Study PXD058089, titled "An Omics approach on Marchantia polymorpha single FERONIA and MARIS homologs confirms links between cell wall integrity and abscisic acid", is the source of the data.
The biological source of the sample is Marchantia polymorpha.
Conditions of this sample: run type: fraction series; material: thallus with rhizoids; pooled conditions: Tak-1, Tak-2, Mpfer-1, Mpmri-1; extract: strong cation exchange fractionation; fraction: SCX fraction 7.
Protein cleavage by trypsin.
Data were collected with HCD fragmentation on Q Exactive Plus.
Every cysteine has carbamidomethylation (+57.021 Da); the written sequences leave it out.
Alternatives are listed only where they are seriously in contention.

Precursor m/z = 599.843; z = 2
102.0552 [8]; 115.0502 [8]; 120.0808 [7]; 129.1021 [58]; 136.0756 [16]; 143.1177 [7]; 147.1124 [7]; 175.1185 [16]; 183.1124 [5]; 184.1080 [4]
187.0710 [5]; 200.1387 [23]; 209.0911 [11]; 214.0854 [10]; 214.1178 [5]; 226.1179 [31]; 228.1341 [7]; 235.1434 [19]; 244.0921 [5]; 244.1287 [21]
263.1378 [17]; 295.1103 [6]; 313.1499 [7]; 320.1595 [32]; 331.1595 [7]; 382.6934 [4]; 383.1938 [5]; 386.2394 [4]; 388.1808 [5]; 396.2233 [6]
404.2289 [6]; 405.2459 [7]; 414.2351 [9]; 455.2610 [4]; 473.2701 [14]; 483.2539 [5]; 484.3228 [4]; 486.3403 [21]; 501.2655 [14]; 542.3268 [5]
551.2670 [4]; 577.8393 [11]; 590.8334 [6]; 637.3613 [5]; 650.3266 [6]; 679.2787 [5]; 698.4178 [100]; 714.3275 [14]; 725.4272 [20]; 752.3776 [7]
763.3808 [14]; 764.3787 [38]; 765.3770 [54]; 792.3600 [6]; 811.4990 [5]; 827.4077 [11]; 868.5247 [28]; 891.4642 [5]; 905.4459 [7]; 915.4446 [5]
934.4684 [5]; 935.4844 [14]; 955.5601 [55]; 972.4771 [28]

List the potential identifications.
DKSGIPDVLVR
Posterior probability: 99%

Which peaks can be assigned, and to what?
175.1185  y1
226.1179  b2-H2O
244.1287  b2
313.1499  b3-H2O
331.1595  b3
383.1938  internal-GIPD
386.2394  internal-KSGI
388.1808  b4
473.2701  a5
483.2539  b5-H2O
486.3403  y4
501.2655  b5
542.3268  y10++
590.8334  prec-H2O++
698.4178  y6
811.4990  y7
868.5247  y8
955.5601  y9
Looks chimeric with: GGEGAIYM(ox)WAK, charge 2, m/z 599.78; its peaks: b2 115.0502, y1 147.1124, b3 244.0921, y3 404.2289, y4 551.2670, y5 714.3275, y6 827.4077